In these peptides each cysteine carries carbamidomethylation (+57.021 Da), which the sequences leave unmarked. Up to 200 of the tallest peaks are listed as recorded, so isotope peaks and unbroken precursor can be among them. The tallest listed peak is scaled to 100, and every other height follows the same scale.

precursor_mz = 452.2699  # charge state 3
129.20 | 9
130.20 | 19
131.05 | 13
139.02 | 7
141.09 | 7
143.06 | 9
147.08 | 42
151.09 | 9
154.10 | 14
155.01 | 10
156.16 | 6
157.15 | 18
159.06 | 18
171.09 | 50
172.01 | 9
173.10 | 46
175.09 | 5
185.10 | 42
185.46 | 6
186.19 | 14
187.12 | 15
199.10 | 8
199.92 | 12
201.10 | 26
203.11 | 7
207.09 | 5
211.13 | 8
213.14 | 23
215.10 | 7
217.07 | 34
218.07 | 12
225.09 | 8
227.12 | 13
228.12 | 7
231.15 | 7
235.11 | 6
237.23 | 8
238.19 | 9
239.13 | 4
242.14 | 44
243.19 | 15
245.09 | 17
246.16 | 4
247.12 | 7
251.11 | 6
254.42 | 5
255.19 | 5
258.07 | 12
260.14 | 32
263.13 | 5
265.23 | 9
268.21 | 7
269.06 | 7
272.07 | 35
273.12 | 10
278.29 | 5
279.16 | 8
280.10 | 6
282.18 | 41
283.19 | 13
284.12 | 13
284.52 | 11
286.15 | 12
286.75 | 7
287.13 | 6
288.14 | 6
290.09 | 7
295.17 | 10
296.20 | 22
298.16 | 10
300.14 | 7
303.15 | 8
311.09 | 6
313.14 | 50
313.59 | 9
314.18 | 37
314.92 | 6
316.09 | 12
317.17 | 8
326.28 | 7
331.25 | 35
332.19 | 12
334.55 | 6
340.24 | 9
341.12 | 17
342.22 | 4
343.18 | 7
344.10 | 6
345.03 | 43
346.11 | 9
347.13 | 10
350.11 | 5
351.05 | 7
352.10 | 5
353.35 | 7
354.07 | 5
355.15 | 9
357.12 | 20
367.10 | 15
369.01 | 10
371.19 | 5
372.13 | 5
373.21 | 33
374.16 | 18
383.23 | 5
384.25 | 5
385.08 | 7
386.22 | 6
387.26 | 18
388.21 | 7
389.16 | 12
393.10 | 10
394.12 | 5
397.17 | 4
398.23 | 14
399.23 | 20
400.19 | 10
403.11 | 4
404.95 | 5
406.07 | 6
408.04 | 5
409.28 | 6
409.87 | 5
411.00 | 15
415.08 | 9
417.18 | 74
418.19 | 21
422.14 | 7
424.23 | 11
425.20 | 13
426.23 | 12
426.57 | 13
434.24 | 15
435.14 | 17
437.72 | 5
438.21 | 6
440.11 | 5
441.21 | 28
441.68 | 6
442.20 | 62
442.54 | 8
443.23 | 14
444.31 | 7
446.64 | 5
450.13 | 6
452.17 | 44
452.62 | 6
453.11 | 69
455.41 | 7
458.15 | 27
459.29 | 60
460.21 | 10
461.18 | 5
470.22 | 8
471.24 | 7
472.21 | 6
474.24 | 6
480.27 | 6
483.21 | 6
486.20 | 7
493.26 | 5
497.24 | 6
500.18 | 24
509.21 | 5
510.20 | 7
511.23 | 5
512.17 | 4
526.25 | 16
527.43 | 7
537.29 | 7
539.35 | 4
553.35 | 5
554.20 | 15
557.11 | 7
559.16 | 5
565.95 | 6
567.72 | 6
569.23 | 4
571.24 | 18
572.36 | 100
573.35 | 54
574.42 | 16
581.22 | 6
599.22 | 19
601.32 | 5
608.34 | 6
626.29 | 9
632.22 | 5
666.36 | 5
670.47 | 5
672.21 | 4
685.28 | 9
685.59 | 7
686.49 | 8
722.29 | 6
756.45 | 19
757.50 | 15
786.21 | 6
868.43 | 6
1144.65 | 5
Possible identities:
1) LVADAEAILQALK [99%]
PTMs: none | Monoisotopic mass: 1353.7868 Da | Error: +0.8 ppm | Matched intensity: 19% | Bonds covered: 10 of 12 | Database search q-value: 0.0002 | Species: Trichodesmium erythraeum | Precursor neutral mass: 1353.788 Da | Residues whose order the peaks leave open: L1-V2, A7-I8
Fragment annotation: 147.08 y1 | 185.10 a2 | 213.14 b2 | 242.14 y2-18 | 260.14 y2 | 284.12 b3 | 313.14 y3-18 | 331.25 y3 | 399.23 b4 | 459.29 y4 | 460.21 y4 isotope | 470.22 b5 | 572.36 y5 | 599.22 b6 | 756.45 y7

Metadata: The sample was taken from Trichodesmium erythraeum IMS101. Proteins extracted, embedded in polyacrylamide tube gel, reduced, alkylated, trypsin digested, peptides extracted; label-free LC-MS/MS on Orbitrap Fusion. Recorded for this sample: strain: IMS101. The sample was digested using trypsin. Instrument used: Orbitrap Fusion. Fragment m/z values are accurate only to about 0.5.